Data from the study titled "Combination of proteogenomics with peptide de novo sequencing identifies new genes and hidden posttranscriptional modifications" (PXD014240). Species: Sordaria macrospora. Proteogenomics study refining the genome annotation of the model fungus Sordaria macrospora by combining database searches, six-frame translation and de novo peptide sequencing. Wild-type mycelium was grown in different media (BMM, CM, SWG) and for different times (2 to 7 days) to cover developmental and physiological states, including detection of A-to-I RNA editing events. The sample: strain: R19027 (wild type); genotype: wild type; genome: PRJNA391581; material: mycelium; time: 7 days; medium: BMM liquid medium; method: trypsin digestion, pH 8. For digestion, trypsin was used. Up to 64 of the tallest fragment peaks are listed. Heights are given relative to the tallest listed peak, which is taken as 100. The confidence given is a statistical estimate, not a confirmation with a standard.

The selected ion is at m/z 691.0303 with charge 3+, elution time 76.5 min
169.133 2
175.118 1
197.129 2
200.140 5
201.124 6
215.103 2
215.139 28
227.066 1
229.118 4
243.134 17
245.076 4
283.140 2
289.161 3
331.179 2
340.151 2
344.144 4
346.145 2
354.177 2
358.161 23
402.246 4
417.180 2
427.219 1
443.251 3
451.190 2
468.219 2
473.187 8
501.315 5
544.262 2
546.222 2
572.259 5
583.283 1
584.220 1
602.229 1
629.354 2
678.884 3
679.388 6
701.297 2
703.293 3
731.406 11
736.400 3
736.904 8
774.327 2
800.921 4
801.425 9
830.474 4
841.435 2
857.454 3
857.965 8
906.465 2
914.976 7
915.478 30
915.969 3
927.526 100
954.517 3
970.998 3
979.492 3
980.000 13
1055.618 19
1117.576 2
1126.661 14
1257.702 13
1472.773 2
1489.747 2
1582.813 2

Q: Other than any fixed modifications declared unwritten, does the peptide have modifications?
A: Nope.

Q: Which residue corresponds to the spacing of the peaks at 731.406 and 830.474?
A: The residue matching the gap of 99.068 is valine (V), residue mass 99.068.

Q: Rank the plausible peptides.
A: LEDLEDVMAKPVTEVLGGR [very high]

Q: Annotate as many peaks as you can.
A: [(169.133, "internal PV-CO"), (175.118, "y1+"), (197.129, "internal PV"), (200.140, "internal AK"), (201.124, "internal VT"), (215.103, "internal DV"), (215.139, "a2+"), (227.066, "internal ED-H2O"), (229.118, "internal DL"), (243.134, "b2+"), (245.076, "internal ED"), (289.161, "y3+"), (331.179, "internal MAK"), (340.151, "b3-H2O+"), (344.144, "internal EDV"), (346.145, "internal DVM"), (358.161, "b3+"), (402.246, "y4+"), (417.180, "internal DVMA"), (427.219, "internal PVTE"), (443.251, "internal TEVL"), (473.187, "internal DLED"), (501.315, "y5+"), (629.354, "y12++"), (678.884, "y13++"), (731.406, "y7+"), (736.400, "y14++"), (800.921, "y15++"), (830.474, "y8+"), (857.454, "y16++"), (906.465, "y17-NH3++"), (914.976, "y17++"), (927.526, "y9+"), (979.492, "y18++"), (1055.618, "y10+"), (1126.661, "y11+"), (1257.702, "y12+"), (1582.813, "y15-H2O+")]

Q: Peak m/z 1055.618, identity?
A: m/z 1055.618 is y10+: the last 10 residues (KPVTEVLGGR), charge 1+.

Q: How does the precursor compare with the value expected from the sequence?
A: theoretical_mz=691.0295; error=+1.1 ppm.